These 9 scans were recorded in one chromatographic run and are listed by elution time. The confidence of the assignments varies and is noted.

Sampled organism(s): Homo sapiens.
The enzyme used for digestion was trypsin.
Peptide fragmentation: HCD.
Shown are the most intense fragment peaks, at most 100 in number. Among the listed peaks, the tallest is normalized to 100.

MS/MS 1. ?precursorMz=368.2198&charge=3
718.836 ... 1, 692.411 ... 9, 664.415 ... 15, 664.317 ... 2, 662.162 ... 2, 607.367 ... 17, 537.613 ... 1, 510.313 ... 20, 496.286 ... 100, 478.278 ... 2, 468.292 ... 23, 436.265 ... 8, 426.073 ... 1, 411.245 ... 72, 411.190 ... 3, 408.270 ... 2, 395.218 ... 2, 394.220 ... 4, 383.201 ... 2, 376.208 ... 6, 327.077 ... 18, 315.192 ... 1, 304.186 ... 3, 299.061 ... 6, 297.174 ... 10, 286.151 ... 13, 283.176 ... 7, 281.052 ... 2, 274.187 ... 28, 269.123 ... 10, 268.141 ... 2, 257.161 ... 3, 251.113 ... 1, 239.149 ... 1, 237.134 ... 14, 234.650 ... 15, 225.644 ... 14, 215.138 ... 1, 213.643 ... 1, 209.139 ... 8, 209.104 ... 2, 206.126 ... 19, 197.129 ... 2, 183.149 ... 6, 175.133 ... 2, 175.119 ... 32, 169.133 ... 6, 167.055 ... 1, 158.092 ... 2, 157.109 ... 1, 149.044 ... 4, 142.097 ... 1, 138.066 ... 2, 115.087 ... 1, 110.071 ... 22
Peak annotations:
m/z 175.12: y1
m/z 274.19: y2
m/z 411.25: y3
m/z 206.13: y3^2
m/z 510.31: y4
m/z 607.37: y5
m/z 304.19: y5^2
m/z 286.15: b2
m/z 383.20: b3
m/z 496.29: b4
m/z 297.17: b5^2
m/z 692.41: b6
m/z 157.11: y1-H2O
m/z 158.09: y1-NH3
m/z 257.16: y2-NH3
m/z 394.22: y3-NH3
m/z 268.14: b2-H2O
m/z 269.12: b2-NH3
m/z 478.28: b4-H2O
m/z 468.29: a4
m/z 664.42: a6
m/z 169.13: int. PV-CO
m/z 197.13: int. PV
m/z 209.14: int. VH-CO
m/z 237.13: int. VH
m/z 110.07: immonium H
Ranked matches:
1) (+42.01)-SRPLPVHVR - secure
Molecular formula: C49H83N17O12; Theoretical neutral mass: 1101.6407 Da; Backbone bonds with an ion: 7 of 8; Source protein: Immunoglobulin superfamily member 8 (IGSF8, Q969P0); Position in protein: 427-435; Taxon: Homo sapiens; Observed mass: 1101.638 Da; Order not fixed by the main ion series: S1-R2

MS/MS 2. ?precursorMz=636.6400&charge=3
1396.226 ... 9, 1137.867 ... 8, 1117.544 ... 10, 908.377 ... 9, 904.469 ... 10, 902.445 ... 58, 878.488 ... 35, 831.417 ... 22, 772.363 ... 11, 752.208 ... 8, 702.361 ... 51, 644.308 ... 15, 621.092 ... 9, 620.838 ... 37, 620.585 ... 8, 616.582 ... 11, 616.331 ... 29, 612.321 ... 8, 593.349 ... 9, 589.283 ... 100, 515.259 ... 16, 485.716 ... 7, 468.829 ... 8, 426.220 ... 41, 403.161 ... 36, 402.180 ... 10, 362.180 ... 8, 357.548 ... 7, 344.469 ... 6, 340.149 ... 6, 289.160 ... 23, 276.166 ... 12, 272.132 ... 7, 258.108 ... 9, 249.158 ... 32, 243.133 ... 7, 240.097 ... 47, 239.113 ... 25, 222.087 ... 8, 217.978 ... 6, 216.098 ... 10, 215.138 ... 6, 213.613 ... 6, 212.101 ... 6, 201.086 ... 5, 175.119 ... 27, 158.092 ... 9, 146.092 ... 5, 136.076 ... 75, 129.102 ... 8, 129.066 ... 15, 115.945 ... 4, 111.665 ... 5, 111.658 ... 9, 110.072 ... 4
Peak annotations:
m/z 175.12: y1
m/z 289.16: y2
m/z 426.22: y3
m/z 213.61: y3^2
m/z 589.28: y4
m/z 702.36: y5
m/z 831.42: y6
m/z 902.45: y7
m/z 1117.54: y9
m/z 158.09: y1-NH3
m/z 272.13: y2-NH3
m/z 239.11: b2-H2O
m/z 240.10: b2-NH3
m/z 402.18: b3-H2O
m/z 403.16: b3-NH3
m/z 515.26: b4-H2O
m/z 644.31: b5-H2O
m/z 772.36: b6-H2O
m/z 201.09: int. AE
m/z 215.14: int. IE-CO
m/z 216.10: int. QS
m/z 243.13: int. IE
m/z 258.11: int. EQ
m/z 110.07: immonium H
m/z 136.08: immonium Y
Ranked matches:
1) QQYIEQSQAEIYHNR selected as M+1 - probable
Molecular formula: C82H123N25O28; Theoretical neutral mass: 1905.8969 Da; Backbone bonds with an ion: 8 of 14; Source protein: Complex I assembly factor TIMMDC1, mitochondrial (TIMMDC1, Q9NPL8); Position in protein: 102-116; Taxon: Homo sapiens; Observed mass: 1906.898 Da (M+1 peak); Order not fixed by the main ion series: Q1-Q6, S7-Q8

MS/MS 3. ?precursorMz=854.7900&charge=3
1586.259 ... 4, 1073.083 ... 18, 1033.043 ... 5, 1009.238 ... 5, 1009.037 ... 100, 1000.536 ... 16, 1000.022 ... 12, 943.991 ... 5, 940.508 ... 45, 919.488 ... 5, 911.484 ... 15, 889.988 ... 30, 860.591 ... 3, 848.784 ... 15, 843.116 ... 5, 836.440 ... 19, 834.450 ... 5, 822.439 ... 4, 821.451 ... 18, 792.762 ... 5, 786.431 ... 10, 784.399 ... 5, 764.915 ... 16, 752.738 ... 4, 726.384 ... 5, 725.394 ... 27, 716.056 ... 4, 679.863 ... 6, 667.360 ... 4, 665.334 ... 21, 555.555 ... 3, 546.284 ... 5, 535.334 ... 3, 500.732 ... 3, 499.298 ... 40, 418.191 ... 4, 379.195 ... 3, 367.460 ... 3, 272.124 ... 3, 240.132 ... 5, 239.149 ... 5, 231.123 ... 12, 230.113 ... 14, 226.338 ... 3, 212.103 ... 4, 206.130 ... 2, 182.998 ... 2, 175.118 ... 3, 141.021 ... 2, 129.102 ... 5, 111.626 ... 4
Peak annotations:
m/z 175.12: y1
m/z 499.30: y5
m/z 725.39: y7
m/z 911.48: y9
m/z 679.86: y13^2
m/z 764.92: y15^2
m/z 821.45: y16^2
m/z 889.99: y17^2
m/z 940.51: y18^2
m/z 1009.04: y19^2
m/z 1073.08: y20^2
m/z 418.19: b4
m/z 546.28: b5
m/z 784.40: b7
m/z 919.49: b17^2
m/z 1000.02: y19-H2O^2
m/z 1000.54: y19-NH3^2
m/z 272.12: b3-H2O
m/z 665.33: b6-H2O
m/z 848.78: precursor-H2O^3
m/z 212.10: int. TQ-H2O
m/z 230.11: int. TQ
Ranked matches:
1) TSTQKHTHLAVSFGRSVPEAPVGR - probable
Molecular formula: C111H180N36O34; Theoretical neutral mass: 2561.3463 Da; Backbone bonds with an ion: 11 of 23; Source protein: Immunoglobulin superfamily member 8 (IGSF8, Q969P0); Position in protein: 190-213; Taxon: Homo sapiens; Observed mass: 2561.348 Da; Order not fixed by the main ion series: T1-Q4, A10-V11, S12-R15, S16-V17, P18-E19, A20-G23

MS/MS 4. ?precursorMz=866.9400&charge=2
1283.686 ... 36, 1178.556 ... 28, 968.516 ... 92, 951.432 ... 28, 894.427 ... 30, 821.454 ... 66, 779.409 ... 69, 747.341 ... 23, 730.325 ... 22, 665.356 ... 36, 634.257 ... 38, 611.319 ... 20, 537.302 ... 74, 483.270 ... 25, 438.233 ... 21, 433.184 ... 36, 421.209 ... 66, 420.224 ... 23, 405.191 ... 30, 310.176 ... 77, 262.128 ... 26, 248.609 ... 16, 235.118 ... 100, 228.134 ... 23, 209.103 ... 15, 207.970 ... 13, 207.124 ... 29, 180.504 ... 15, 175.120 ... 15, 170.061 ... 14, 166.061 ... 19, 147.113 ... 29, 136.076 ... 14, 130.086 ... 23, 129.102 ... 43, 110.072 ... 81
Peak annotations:
m/z 147.11: y1
m/z 310.18: y2
m/z 438.23: y3
m/z 537.30: y4
m/z 665.36: y5
m/z 821.45: y7
m/z 968.52: y8
m/z 129.10: y1-H2O
m/z 130.09: y1-NH3
m/z 420.22: y3-H2O
m/z 421.21: y3-NH3
m/z 433.18: b4-NH3
m/z 634.26: b6-NH3
m/z 747.34: b7-NH3
m/z 951.43: b9-NH3
m/z 1178.56: b11-NH3
m/z 207.12: int. PH-CO
m/z 228.13: int. NL
m/z 235.12: int. PH
m/z 110.07: immonium H
m/z 136.08: immonium Y
Ranked matches:
1) QSPHSNLFGVQVQYK selected as M+1 - outside chance
2) Q(+0.98)SPHSNLFGVQVQYK - outside chance
3) QSPHSN(+0.98)LFGVQVQYK - outside chance
Source protein: Origin recognition complex subunit 4 (ORC4, O43929); Position in protein: 31-45; Taxon: Homo sapiens; Observed mass: 1731.865 Da (M+1 peak)

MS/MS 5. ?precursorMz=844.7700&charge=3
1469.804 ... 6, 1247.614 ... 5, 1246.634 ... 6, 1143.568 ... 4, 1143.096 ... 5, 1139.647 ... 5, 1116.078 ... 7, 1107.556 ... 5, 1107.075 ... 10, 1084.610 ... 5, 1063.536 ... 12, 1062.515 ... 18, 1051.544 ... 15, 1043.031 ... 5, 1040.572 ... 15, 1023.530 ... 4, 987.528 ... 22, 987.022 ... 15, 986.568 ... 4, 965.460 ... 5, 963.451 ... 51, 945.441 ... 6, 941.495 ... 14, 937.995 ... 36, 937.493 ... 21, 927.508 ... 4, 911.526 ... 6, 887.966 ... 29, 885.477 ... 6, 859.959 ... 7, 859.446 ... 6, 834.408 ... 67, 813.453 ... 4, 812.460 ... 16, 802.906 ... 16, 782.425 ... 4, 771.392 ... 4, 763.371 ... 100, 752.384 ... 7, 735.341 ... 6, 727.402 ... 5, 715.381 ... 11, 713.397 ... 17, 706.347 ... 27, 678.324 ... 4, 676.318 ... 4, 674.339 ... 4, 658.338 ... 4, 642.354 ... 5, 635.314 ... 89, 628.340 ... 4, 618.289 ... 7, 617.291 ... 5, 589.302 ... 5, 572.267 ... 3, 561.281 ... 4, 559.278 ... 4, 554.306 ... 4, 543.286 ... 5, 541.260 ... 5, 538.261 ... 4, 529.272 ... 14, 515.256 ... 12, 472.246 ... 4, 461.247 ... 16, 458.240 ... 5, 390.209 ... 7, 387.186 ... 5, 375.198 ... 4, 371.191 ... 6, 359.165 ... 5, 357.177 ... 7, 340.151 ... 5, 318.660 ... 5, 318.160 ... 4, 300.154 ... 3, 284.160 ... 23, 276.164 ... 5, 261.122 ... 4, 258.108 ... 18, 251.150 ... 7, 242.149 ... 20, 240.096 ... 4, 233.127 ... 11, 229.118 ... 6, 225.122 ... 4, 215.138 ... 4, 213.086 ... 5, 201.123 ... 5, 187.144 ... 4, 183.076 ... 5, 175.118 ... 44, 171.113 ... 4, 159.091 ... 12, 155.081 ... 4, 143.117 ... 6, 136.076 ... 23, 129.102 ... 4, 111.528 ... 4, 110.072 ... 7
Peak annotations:
m/z 175.12: y1
m/z 375.20: y3
m/z 538.26: y4
m/z 635.31: y5
m/z 318.16: y5^2
m/z 706.35: y6
m/z 763.37: y7
m/z 834.41: y8
m/z 963.45: y9
m/z 1062.52: y10
m/z 1246.63: y12
m/z 802.91: y15^2
m/z 859.45: y16^2
m/z 937.49: y18^2
m/z 987.02: y19^2
m/z 1051.54: y20^2
m/z 658.34: b6
m/z 927.51: b9
m/z 1469.80: b14
m/z 261.12: y4-NH3^2
m/z 618.29: y5-NH3
m/z 945.44: y9-H2O
m/z 1043.03: y20-NH3^2
m/z 284.16: b3-H2O
m/z 541.26: b5-H2O
m/z 143.12: int. GI-CO
m/z 171.11: int. GI
m/z 187.14: int. TL-CO
m/z 201.12: int. EV-CO
m/z 215.14: int. TL
m/z 229.12: int. EV
m/z 240.10: int. QE-H2O
m/z 242.15: int. LQ
m/z 258.11: int. QE
m/z 300.15: int. DLA
m/z 357.18: int. QEV
m/z 359.17: int. RSD
m/z 371.19: int. LQE
m/z 387.19: int. SDLA
m/z 136.08: immonium Y
m/z 318.66: y5^2 isotope
m/z 938.00: y18^2 isotope
m/z 987.53: y19^2 isotope
Ranked matches:
1) STLQEVVGIRSDLAVEAGAPYAER selected as M+1 - probable
Molecular formula: C109H179N31O38; Theoretical neutral mass: 2530.3027 Da; Backbone bonds with an ion: 15 of 23; Source protein: Immunoglobulin superfamily member 8 (IGSF8, Q969P0); Position in protein: 214-237; Taxon: Homo sapiens; Observed mass: 2531.288 Da (M+1 peak); Order not fixed by the main ion series: S1-Q4, V7-G8, R10-D12, L13-A14, A22-E23

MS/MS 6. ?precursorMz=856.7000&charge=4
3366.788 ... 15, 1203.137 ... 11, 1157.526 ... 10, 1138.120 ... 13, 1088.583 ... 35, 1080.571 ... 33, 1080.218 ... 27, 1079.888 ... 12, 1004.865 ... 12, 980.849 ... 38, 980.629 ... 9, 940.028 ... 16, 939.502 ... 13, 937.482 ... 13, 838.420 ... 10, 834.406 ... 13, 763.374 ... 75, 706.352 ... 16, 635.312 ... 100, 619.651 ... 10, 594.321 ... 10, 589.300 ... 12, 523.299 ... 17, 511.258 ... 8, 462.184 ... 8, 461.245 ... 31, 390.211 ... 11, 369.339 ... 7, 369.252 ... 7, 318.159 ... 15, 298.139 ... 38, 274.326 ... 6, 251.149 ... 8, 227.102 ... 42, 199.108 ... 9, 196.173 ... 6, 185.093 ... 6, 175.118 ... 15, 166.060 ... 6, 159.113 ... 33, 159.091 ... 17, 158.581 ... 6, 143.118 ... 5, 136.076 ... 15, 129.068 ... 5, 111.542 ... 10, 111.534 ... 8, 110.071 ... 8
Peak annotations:
m/z 175.12: y1
m/z 635.31: y5
m/z 318.16: y5^2
m/z 706.35: y6
m/z 763.37: y7
m/z 834.41: y8
m/z 937.48: y18^2
m/z 980.85: y28^3
m/z 1079.89: y31^3
m/z 1080.57: b21-H2O^2
m/z 159.11: a2
m/z 199.11: int. PE-CO
m/z 227.10: int. PE
m/z 298.14: int. PEA
m/z 136.08: immonium Y
m/z 1080.22: y31^3 isotope
Ranked matches:
1) SVPEAPVGRSTLQEVVGIRSDLAVEAGAPYAER - probable
Molecular formula: C148H243N43O50; Theoretical neutral mass: 3422.7794 Da; Backbone bonds with an ion: 8 of 32; Source protein: Immunoglobulin superfamily member 8 (IGSF8, Q969P0); Position in protein: 205-237; Taxon: Homo sapiens; Observed mass: 3422.771 Da; Order not fixed by the main ion series: S1-V2, P3-A5, P6-V15, V16-E25, P29-E32

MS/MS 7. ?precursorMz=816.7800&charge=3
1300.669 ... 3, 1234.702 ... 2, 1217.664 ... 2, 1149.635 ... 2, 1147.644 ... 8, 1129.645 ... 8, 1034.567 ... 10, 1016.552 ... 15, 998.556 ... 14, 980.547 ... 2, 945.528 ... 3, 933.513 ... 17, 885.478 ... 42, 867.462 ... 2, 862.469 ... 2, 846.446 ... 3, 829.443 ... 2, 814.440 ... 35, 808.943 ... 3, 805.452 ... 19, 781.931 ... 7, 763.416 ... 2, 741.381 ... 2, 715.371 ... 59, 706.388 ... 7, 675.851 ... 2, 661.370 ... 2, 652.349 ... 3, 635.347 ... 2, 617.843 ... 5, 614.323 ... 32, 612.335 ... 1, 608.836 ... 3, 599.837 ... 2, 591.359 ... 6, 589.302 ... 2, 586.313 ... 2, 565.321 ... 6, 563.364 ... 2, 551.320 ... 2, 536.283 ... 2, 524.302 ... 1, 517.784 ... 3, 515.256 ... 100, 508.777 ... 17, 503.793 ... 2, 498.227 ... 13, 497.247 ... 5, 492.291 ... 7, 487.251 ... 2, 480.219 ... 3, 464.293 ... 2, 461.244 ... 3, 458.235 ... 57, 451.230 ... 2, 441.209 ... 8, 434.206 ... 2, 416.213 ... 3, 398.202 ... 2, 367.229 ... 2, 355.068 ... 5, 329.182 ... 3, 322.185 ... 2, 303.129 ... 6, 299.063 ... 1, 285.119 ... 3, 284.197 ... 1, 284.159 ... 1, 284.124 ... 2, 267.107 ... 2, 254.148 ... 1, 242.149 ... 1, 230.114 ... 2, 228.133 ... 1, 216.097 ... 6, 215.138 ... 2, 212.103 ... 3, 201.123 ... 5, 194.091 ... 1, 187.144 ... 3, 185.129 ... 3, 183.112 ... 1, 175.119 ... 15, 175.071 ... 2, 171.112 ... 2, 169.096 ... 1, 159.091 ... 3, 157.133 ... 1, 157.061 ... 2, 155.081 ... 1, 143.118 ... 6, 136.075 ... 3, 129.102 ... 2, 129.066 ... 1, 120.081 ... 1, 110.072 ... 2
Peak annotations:
m/z 175.12: y1
m/z 458.24: y4
m/z 515.26: y5
m/z 614.32: y6
m/z 715.37: y7
m/z 814.44: y8
m/z 885.48: y9
m/z 998.56: y10
m/z 1300.67: y13
m/z 171.11: b2
m/z 284.20: b3
m/z 492.29: b5
m/z 591.36: b6
m/z 706.39: b7
m/z 805.45: b8
m/z 933.51: b9
m/z 1034.57: b10
m/z 517.78: b10^2
m/z 1147.64: b11
m/z 617.84: b12^2
m/z 781.93: b15^2
m/z 441.21: y4-NH3
m/z 497.25: y5-H2O
m/z 498.23: y5-NH3
m/z 867.46: y9-H2O
m/z 980.55: y10-H2O
m/z 862.47: y17-H2O^2
m/z 1016.55: b10-H2O
m/z 508.78: b10-H2O^2
m/z 1129.65: b11-H2O
m/z 565.32: b11-H2O^2
m/z 608.84: b12-H2O^2
m/z 652.35: b13-H2O^2
m/z 808.94: b16-NH3^2
m/z 143.12: a2
m/z 563.36: a6
m/z 155.08: int. GP
m/z 157.06: int. SS-H2O
m/z 157.13: int. LA-CO
m/z 175.07: int. SS
m/z 183.11: int. LS-H2O
m/z 185.13: int. LA
m/z 187.14: int. TL-CO
m/z 201.12: int. LS
m/z 212.10: int. GPG
m/z 215.14: int. TL
m/z 216.10: int. SQ
m/z 228.13: int. VQ
m/z 230.11: int. QT
m/z 242.15: int. QL
m/z 254.15: int. VGP
m/z 284.12: int. PGE
m/z 285.12: int. SSQ-H2O
m/z 303.13: int. SSQ
m/z 322.19: int. LAH
m/z 329.18: int. VQT
m/z 416.21: int. LSSQ
m/z 451.23: int. HVDV
m/z 110.07: immonium H
Ranked matches:
1) AVLAHVDVQTLSSQLAVTVGPGER selected as M+1 - probable
Molecular formula: C106H179N31O35; Theoretical neutral mass: 2446.3180 Da; Backbone bonds with an ion: 18 of 23; Source protein: Immunoglobulin superfamily member 8 (IGSF8, Q969P0); Position in protein: 291-314; Taxon: Homo sapiens; Observed mass: 2447.318 Da (M+1 peak); Order not fixed by the main ion series: A1-V2, A4-H5, S13-Q14, P21-E23

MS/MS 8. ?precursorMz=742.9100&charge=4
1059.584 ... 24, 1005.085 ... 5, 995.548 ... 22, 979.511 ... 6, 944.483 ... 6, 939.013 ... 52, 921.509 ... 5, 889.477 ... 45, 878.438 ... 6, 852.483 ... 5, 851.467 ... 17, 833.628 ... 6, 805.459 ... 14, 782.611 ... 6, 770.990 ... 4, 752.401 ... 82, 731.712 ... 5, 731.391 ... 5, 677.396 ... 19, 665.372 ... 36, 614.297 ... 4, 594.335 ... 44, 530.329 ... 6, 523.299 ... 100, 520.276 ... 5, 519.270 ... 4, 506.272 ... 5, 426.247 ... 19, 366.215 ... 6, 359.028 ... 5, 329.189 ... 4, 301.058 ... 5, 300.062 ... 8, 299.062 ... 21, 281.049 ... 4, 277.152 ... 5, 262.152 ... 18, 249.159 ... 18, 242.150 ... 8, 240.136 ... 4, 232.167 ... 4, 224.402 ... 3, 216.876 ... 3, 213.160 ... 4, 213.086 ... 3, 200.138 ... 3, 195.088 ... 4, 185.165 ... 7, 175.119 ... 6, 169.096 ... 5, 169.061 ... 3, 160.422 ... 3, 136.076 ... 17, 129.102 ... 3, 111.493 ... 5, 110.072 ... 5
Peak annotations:
m/z 175.12: y1
m/z 329.19: y3
m/z 426.25: y4
m/z 523.30: y5
m/z 262.15: y5^2
m/z 594.34: y6
m/z 665.37: y7
m/z 752.40: y8
m/z 851.47: y9
m/z 277.15: b2
m/z 889.48: b16^2
m/z 939.01: b17^2
m/z 995.55: b18^2
m/z 1059.58: b19^2
m/z 506.27: y5-NH3
m/z 249.16: a2
m/z 169.10: int. AP
m/z 185.17: int. VL-CO
m/z 213.09: int. PD
m/z 213.16: int. VL
m/z 242.15: int. LQ
m/z 136.08: immonium Y
Ranked matches:
1) YLGSYSGKVELRVLPDVLQVSAAPPGPR - probable
Molecular formula: C135H218N36O39; Theoretical neutral mass: 2967.6182 Da; Backbone bonds with an ion: 12 of 27; Source protein: Immunoglobulin superfamily member 8 (IGSF8, Q969P0); Position in protein: 136-163; Taxon: Homo sapiens; Observed mass: 2967.611 Da; Order not fixed by the main ion series: Y1-L2, G3-D16, G26-P27

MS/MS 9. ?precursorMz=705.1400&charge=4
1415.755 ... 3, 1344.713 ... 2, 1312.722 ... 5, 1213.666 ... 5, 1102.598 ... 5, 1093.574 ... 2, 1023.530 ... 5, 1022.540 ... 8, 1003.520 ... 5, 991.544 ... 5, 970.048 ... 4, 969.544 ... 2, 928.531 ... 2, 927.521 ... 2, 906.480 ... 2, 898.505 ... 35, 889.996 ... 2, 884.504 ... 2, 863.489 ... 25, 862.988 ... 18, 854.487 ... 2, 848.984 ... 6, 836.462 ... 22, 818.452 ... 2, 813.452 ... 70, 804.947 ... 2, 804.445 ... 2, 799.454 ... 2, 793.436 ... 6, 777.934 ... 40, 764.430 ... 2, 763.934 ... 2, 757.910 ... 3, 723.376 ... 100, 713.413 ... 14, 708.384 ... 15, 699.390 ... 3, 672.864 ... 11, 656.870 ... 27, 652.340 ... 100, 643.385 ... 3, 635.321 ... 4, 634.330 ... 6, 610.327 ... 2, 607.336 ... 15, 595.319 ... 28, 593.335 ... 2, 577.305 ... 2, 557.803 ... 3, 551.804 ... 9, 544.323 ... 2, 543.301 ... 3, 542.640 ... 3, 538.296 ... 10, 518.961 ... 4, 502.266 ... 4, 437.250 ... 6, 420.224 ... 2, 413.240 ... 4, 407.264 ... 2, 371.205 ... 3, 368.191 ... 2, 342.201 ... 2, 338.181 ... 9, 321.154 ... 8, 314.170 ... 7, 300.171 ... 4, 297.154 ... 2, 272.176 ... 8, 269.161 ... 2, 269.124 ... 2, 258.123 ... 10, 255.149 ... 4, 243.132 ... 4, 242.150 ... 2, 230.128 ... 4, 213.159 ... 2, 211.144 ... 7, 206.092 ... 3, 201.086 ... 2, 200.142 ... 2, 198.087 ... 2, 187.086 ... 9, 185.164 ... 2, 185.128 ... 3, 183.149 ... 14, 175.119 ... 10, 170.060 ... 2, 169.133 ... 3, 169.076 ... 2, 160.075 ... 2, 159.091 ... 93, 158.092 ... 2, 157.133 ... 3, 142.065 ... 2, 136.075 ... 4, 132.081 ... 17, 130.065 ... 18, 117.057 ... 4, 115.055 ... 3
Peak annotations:
m/z 175.12: y1
m/z 338.18: y2
m/z 437.25: y3
m/z 538.30: y4
m/z 595.32: y5
m/z 652.34: y6
m/z 723.38: y7
m/z 836.46: y8
m/z 1022.54: y9
m/z 1093.57: y10
m/z 211.14: b2
m/z 407.26: b4
m/z 544.32: b5
m/z 643.39: b6
m/z 928.53: b8
m/z 557.80: b10^2
m/z 1213.67: b11
m/z 607.34: b11^2
m/z 656.87: b12^2
m/z 713.41: b13^2
m/z 777.93: b14^2
m/z 518.96: b14^3
m/z 813.45: b15^2
m/z 542.64: b15^3
m/z 862.99: b16^2
m/z 898.51: b17^2
m/z 991.54: b18^2
m/z 158.09: y1-NH3
m/z 321.15: y2-NH3
m/z 420.22: y3-NH3
m/z 577.31: y5-H2O
m/z 634.33: y6-H2O
m/z 818.45: y8-H2O
m/z 804.95: b15-NH3^2
m/z 890.00: b17-NH3^2
m/z 183.15: a2
m/z 157.13: int. LA-CO
m/z 185.13: int. LA
m/z 185.16: int. VL-CO
m/z 201.09: int. EA
m/z 213.16: int. VL
m/z 230.13: int. AW-CO
m/z 242.15: int. AVA
m/z 243.13: int. LE
m/z 258.12: int. AW
m/z 272.18: int. WL-CO
m/z 300.17: int. WL
m/z 314.17: int. LEA
m/z 342.20: int. VLE
m/z 371.21: int. AWL
m/z 413.24: int. VLEA
m/z 136.08: immonium Y
m/z 159.09: immonium W
m/z 863.49: b16^2 isotope
Ranked matches:
1) PLPVHVREEGVVLEAVAWLAGGTVYR - secure
Molecular formula: C130H205N35O35; Theoretical neutral mass: 2816.5337 Da; Backbone bonds with an ion: 21 of 25; Source protein: Immunoglobulin superfamily member 8 (IGSF8, Q969P0); Position in protein: 429-454; Taxon: Homo sapiens; Observed mass: 2816.531 Da; Order not fixed by the main ion series: P1-L2, P3-V4, R7-E8, E9-G10